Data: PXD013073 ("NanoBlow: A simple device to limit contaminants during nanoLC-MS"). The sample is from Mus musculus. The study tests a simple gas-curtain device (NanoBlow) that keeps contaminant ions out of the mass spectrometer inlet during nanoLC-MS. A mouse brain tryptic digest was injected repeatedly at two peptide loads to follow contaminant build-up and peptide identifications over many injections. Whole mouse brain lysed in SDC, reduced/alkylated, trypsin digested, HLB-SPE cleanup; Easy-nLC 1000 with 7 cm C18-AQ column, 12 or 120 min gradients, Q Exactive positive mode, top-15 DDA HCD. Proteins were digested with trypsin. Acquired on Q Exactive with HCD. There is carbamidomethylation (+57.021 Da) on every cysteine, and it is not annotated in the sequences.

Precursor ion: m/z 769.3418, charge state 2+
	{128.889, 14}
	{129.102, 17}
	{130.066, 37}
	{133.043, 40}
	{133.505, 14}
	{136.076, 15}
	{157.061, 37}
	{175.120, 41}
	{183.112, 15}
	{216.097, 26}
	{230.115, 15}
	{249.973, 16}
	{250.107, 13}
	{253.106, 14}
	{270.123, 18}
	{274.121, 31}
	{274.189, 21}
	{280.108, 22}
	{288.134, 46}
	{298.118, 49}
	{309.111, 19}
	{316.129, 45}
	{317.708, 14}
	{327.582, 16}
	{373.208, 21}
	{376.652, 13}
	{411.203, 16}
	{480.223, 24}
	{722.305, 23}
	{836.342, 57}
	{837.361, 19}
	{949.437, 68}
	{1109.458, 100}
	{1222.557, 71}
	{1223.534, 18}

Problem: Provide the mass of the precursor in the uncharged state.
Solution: Mass (neutral) 1536.669 Da, computed as (m/z − 1.00728) × 2.

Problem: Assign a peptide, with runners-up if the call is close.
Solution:
- EWLCLNCQMQR (99%)

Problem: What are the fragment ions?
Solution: 133.043 [C(cam) immonium], 175.120 [y1], 274.121 [internal LC], 288.134 [a2], 298.118 [b2-H2O], 316.129 [b2], 411.203 [b3-H2O], 722.305 [y5], 836.342 [y6], 949.437 [y7], 1109.458 [y8], 1222.557 [y9]

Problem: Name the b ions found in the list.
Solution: b2.

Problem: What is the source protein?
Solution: Protein bassoon (Bsn, O88737), residues 211 to 221; number of other genes with the same peptide: 1.

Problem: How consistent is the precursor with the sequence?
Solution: m/z (calc) = 769.3391; error = +3.6 ppm.